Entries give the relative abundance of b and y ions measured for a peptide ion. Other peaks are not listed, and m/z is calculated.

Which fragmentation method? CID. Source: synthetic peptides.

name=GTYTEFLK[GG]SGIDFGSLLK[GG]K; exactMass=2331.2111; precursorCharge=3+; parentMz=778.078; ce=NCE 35
m/z | RA | annotation
380.240 | 20 | y6²⁺
389.251 | 210 | y2
423.187 | 70 | b4
453.774 | 150 | y7²⁺
502.335 | 310 | y3
511.287 | 90 | y8²⁺
527.764 | 20 | b8²⁺
552.230 | 60 | b5
567.830 | 120 | y9²⁺
571.280 | 20 | b9²⁺
596.340 | 200 | y10²⁺
599.791 | 30 | b10²⁺
615.419 | 240 | y4
639.856 | 370 | y11²⁺
656.333 | 80 | b11²⁺
699.298 | 100 | b6
702.451 | 310 | y5
713.846 | 120 | b12²⁺
759.472 | 879 | y6
760.925 | 999 | y12²⁺
812.383 | 140 | b7
815.891 | 70 | b14²⁺
817.467 | 450 | y13²⁺
859.407 | 60 | b15²⁺
891.001 | 879 | y14²⁺
906.541 | 350 | y7
915.949 | 40 | b16²⁺
955.523 | 569 | y15²⁺
972.491 | 40 | b17²⁺
1006.047 | 320 | y16²⁺
1021.568 | 490 | y8
1054.520 | 250 | b8
1087.578 | 380 | y17²⁺
1093.560 | 270 | b18²⁺
1134.652 | 50 | y9
1141.552 | 70 | b9
1191.673 | 50 | y10
1198.574 | 90 | b10
1278.705 | 80 | y11
1311.658 | 80 | b11
1426.685 | 50 | b12
//

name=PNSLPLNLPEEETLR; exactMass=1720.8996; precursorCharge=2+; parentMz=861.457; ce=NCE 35
m/z | RA | annotation
288.203 | 10 | y2
299.135 | 50 | b3
389.251 | 20 | y3
412.219 | 80 | b4
509.272 | 10 | b5
518.293 | 30 | y4
622.356 | 30 | b6
647.336 | 50 | y5
655.851 | 110 | y11²⁺
712.393 | 50 | y12²⁺
736.399 | 40 | b7
755.909 | 10 | y13²⁺
776.378 | 20 | y6
812.931 | 10 | y14²⁺
849.483 | 70 | b8
873.431 | 569 | y7
986.515 | 170 | y8
1075.578 | 10 | b10
1100.558 | 140 | y9
1204.621 | 10 | b11
1213.642 | 50 | y10
1310.695 | 999 | y11
1423.779 | 20 | y12
1510.811 | 50 | y13
1547.795 | 10 | b14
//

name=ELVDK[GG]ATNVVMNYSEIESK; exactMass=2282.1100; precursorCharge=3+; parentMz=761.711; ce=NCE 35
m/z | RA | annotation
234.145 | 70 | y2
243.134 | 70 | b2
303.161 | 20 | y5²⁺
342.202 | 50 | b3
346.677 | 20 | y6²⁺
363.187 | 130 | y3
385.706 | 30 | b6²⁺
428.208 | 60 | y7²⁺
436.230 | 10 | b7²⁺
457.229 | 70 | b4
476.271 | 180 | y4
485.230 | 110 | y8²⁺
493.251 | 50 | b8²⁺
542.785 | 300 | b9²⁺
550.750 | 350 | y9²⁺
592.320 | 310 | b10²⁺
600.284 | 250 | y10²⁺
605.314 | 200 | y5
649.818 | 150 | y11²⁺
657.840 | 230 | b11²⁺
692.346 | 819 | y6
699.367 | 150 | b5
706.840 | 190 | y12²⁺
714.861 | 200 | b12²⁺
770.404 | 120 | b6
792.882 | 170 | y14²⁺
796.393 | 450 | b13²⁺
839.909 | 140 | b14²⁺
855.409 | 420 | y7
871.452 | 120 | b7
904.430 | 150 | b15²⁺
913.951 | 160 | y15²⁺
960.972 | 240 | b16²⁺
969.452 | 689 | y8
971.465 | 240 | y16²⁺
985.495 | 250 | b8
1020.999 | 340 | y17²⁺
1025.494 | 260 | b17²⁺
1069.010 | 160 | b18²⁺
1077.541 | 50 | y18²⁺
1084.563 | 260 | b9
1100.493 | 999 | y9
1183.632 | 140 | b10
1199.561 | 280 | y10
1298.630 | 40 | y11
1314.672 | 30 | b11
1412.673 | 20 | y12
//

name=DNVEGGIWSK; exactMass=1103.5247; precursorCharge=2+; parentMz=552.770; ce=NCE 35
m/z | RA | annotation
230.077 | 440 | b2
234.145 | 110 | y2
329.146 | 290 | b3
420.224 | 280 | y3
438.235 | 100 | y8²⁺
458.188 | 250 | b4
495.256 | 30 | y9²⁺
515.210 | 50 | b5
533.308 | 50 | y4
572.231 | 20 | b6
590.330 | 120 | y5
647.351 | 769 | y6
685.315 | 80 | b7
776.394 | 999 | y7
871.394 | 90 | b8
875.462 | 360 | y8
958.427 | 50 | b9
//

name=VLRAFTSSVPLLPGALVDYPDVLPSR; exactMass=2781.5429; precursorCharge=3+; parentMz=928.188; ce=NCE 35
m/z | RA | annotation
359.204 | 330 | y3
472.288 | 220 | y4
473.753 | 90 | y8²⁺
529.803 | 10 | b10²⁺
571.356 | 40 | y5
580.801 | 20 | y10²⁺
586.345 | 50 | b11²⁺
637.343 | 10 | y11²⁺
642.887 | 160 | b12²⁺
686.383 | 40 | y6
688.414 | 20 | b6
691.414 | 40 | b13²⁺
719.924 | 20 | b14²⁺
749.899 | 799 | y14²⁺
755.443 | 110 | b15²⁺
775.446 | 10 | b7
783.436 | 639 | y7
806.441 | 100 | y15²⁺
811.985 | 210 | b16²⁺
861.519 | 210 | b17²⁺
862.478 | 100 | b8
911.509 | 500 | y17²⁺
919.033 | 40 | b18²⁺
946.499 | 330 | y8
961.547 | 539 | b9
1000.564 | 230 | b19²⁺
1048.075 | 20 | y20²⁺
1061.526 | 649 | y9
1098.599 | 20 | y21²⁺
1106.604 | 10 | b21²⁺
1156.138 | 410 | b22²⁺
1160.595 | 360 | y10
1171.683 | 90 | b11
1207.652 | 30 | y23²⁺
1212.681 | 999 | b23²⁺
1261.207 | 20 | b24²⁺
1273.679 | 130 | y11
1284.767 | 519 | b12
1285.703 | 370 | y24²⁺
1304.723 | 20 | b25²⁺
1344.716 | 20 | y12
1401.737 | 20 | y13
1498.790 | 350 | y14
1509.879 | 20 | b15
1822.011 | 10 | y17
//

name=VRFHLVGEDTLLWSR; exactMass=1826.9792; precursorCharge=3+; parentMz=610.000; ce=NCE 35
m/z | RA | annotation
175.119 | 10 | y1
256.177 | 20 | b2
262.151 | 100 | y2
270.656 | 70 | b4²⁺
281.161 | 20 | y4²⁺
327.198 | 509 | b5²⁺
376.732 | 549 | b6²⁺
388.227 | 20 | y6²⁺
403.245 | 40 | b3
405.243 | 160 | b7²⁺
445.740 | 20 | y7²⁺
448.230 | 749 | y3
469.764 | 350 | b8²⁺
510.261 | 30 | y8²⁺
527.277 | 490 | b9²⁺
538.772 | 40 | y9²⁺
540.304 | 559 | b4
561.314 | 959 | y4
577.801 | 629 | b10²⁺
588.306 | 140 | y10²⁺
634.343 | 789 | b11²⁺
644.848 | 30 | y11²⁺
653.388 | 410 | b5
674.398 | 370 | y5
690.885 | 999 | b12²⁺
713.378 | 30 | y12²⁺
752.457 | 150 | b6
775.446 | 390 | y6
783.925 | 300 | b13²⁺
786.912 | 70 | y13²⁺
809.478 | 60 | b7
827.441 | 120 | b14²⁺
864.963 | 20 | y14²⁺
890.473 | 340 | y7
938.521 | 40 | b8
1019.516 | 90 | y8
1053.548 | 30 | b9
1076.537 | 659 | y9
1154.595 | 20 | b10
1175.605 | 120 | y10
1267.679 | 20 | b11
1288.690 | 10 | y11
//

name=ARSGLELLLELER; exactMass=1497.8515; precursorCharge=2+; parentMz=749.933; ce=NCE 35
m/z | RA | annotation
228.146 | 60 | b2
304.162 | 50 | y2
315.178 | 40 | b3
364.208 | 20 | b7²⁺
372.199 | 30 | b4
417.246 | 529 | y3
420.751 | 30 | b8²⁺
477.293 | 40 | b9²⁺
485.283 | 90 | b5
541.814 | 40 | b10²⁺
546.288 | 180 | y4
592.848 | 10 | y10²⁺
598.356 | 40 | b11²⁺
614.326 | 599 | b6
636.364 | 20 | y11²⁺
659.372 | 360 | y5
662.877 | 20 | b12²⁺
714.414 | 110 | y12²⁺
727.410 | 400 | b7
772.456 | 370 | y6
840.494 | 420 | b8
885.540 | 829 | y7
953.578 | 400 | b9
1014.583 | 380 | y8
1082.620 | 999 | b10
1127.667 | 90 | y9
1184.688 | 250 | y10
1195.704 | 190 | b11
1271.721 | 669 | y11
1324.747 | 679 | b12
//